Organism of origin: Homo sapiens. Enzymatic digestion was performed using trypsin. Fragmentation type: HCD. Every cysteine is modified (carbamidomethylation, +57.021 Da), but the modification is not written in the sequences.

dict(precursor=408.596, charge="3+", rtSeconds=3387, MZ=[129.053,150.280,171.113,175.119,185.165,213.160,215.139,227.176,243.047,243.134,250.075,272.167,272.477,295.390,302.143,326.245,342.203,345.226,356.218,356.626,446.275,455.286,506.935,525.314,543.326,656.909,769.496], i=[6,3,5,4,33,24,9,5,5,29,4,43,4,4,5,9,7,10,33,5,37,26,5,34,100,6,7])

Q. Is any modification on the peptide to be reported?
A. No, nothing to report.

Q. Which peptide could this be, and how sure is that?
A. {"LVLELLPTGLR": 0.99}

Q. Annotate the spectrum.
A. 543.326 -> y5, 272.167 -> y5++, 446.275 -> y4, 525.314 -> y5-H2O, 356.218 -> internal LEL, 185.165 -> a2, 243.134 -> internal LE, 455.286 -> b4, 213.160 -> b2, 345.226 -> y3, 326.245 -> b3, 215.139 -> internal LE-CO, 769.496 -> y7, 342.203 -> internal VLE, 171.113 -> internal GL, 227.176 -> internal LL, 175.119 -> y1

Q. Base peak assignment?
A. The annotation at m/z 543.326 is y5, which stands for the last 5 residues (PTGLR), charge 1+.

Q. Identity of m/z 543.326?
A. Assignment for m/z 543.326: y5, i.e. the last 5 residues (PTGLR), charge 1+.